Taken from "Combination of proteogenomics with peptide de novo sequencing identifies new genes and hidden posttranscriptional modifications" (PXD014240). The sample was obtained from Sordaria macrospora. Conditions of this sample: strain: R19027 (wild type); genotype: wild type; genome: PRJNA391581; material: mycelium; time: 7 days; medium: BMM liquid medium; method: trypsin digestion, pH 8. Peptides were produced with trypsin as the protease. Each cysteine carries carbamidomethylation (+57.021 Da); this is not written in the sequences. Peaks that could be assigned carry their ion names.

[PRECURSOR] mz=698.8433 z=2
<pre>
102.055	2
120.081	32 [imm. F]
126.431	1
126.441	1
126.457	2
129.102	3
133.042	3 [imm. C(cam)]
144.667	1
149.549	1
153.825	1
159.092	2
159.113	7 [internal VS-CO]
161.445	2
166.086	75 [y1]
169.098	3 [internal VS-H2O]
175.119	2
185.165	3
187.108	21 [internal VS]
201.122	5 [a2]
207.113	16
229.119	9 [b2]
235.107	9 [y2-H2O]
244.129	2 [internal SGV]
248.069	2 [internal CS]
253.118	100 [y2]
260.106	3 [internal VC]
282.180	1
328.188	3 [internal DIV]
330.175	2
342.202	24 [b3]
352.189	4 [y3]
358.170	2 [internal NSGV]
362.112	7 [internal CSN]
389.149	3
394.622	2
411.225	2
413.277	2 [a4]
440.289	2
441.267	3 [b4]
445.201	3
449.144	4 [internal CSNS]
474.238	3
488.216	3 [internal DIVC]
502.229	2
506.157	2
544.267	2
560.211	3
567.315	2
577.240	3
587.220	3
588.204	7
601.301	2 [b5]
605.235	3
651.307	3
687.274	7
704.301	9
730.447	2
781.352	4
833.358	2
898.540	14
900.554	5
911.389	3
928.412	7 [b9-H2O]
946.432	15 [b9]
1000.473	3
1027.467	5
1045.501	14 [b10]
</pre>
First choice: LDIVCSNSGVVSF, probability 0.99
PTMs: only the fixed ones
Formula: C60H97N15O21S
Theoretical neutral mass: 1395.6704 Da
Intensity explained: 72%
Precursor neutral mass: 1395.672 Da
Cleavage: one end was not made by the enzyme